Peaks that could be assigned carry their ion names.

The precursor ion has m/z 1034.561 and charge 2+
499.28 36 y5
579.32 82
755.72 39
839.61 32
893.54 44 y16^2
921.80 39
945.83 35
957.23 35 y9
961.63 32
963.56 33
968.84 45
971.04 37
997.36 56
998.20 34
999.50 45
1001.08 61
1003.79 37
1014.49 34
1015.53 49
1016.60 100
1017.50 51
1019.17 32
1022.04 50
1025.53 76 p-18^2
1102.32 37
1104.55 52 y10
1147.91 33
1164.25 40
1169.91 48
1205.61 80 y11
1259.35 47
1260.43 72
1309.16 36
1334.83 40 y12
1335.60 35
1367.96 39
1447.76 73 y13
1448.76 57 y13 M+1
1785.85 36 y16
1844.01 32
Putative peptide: KPGPQILETFTQQTPGAVR
Assignment confidence: very likely, 90%
Competing matches: -
Modifications: none; Calculated monoisotopic mass: 2067.1113 Da; Explained intensity: 28%; Bonds covered: 7 of 18; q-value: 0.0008; Protein: DUF3700 domain-containing protein (KP509_07G073000, A0A8T2UC41); Organism: Ceratopteris richardii; Measured neutral mass: 2067.107 Da; Order taken from the database: K1-G3, P4-I6, T11-T14, P15-R19

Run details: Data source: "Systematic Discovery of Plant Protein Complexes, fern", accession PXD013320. Sample source (organism): Ceratopteris richardii. The sample: run type: fraction series; material: frond extract; extract: native extract, size exclusion chromatography. Protease for the digest: trypsin. For these measurements the instrument was Orbitrap Fusion. Low-resolution MS/MS; allow 0.5 m/z on fragment masses.